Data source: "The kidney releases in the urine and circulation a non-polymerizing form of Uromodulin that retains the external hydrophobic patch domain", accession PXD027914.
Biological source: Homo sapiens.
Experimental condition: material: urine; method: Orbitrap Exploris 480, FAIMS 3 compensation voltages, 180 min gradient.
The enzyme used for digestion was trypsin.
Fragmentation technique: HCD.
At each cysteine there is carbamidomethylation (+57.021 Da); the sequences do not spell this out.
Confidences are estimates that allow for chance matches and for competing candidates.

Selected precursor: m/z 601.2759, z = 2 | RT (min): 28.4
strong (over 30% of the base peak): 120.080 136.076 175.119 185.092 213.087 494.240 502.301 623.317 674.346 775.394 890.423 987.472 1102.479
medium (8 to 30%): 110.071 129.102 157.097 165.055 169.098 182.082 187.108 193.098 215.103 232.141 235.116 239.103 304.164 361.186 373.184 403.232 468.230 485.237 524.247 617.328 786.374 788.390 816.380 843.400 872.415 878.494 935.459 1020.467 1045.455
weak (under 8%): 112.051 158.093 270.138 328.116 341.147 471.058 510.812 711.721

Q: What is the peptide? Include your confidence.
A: VGSDGYVYEGR
Chance of being right: 99%

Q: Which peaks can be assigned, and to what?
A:
129.102 → a2
136.076 → Imm-Y
157.097 → b2
158.093 → y1-NH3
175.119 → y1
232.141 → y2
341.147 → b4-H2O
361.186 → y3
524.247 → y4
623.317 → y5
786.374 → y6
843.400 → y7
1045.455 → y9
1102.479 → y10

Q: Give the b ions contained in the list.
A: b2.

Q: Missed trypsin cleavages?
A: No missed cleavages.